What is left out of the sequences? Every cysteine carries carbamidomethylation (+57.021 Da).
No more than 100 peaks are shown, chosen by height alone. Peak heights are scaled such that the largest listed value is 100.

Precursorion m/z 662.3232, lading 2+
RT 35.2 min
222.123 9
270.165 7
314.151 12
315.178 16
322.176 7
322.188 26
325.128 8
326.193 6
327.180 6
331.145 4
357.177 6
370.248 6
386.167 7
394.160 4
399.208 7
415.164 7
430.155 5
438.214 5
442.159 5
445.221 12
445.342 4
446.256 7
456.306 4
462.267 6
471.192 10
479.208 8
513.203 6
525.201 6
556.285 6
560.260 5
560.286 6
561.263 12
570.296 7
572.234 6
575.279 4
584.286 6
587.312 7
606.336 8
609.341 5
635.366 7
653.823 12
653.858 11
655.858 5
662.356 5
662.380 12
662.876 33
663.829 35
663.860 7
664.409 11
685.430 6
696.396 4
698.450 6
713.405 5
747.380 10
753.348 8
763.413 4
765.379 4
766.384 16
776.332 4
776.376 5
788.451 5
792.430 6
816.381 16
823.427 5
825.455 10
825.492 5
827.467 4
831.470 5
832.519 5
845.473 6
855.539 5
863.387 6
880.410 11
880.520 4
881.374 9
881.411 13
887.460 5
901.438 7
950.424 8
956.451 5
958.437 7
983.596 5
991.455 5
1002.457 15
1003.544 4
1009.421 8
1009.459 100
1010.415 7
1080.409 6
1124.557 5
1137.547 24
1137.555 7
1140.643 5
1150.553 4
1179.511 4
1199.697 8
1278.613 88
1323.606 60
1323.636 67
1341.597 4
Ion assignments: b_2+ (315.178), y_2+ (322.188), y_9-H2O++ (560.286), y_6-H2O+ (747.380), y_6+ (765.379), y_7-NH3+ (863.387), y_7+ (880.410), y_8-H2O+ (991.455), b_8+ (1002.457), y_8+ (1009.459), y_9+ (1137.555), precursor+ (1323.636)
Best hit: WKEDNTIDFR
Probability: 0.99
Modified residues: none | Formula: C59H86N16O19 | Precursor mass error: +4.8 ppm | Share of listed intensity explained: 25% | Bonds covered: 5 of 9 | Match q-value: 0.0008 | Measured neutral mass: 1322.632 Da

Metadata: This one is from Adineta vaga. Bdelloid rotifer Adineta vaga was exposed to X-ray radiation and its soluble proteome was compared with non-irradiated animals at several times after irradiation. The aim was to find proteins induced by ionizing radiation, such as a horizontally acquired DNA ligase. The proteins had been digested by trypsin. Acquisition was done on timsTOF Pro.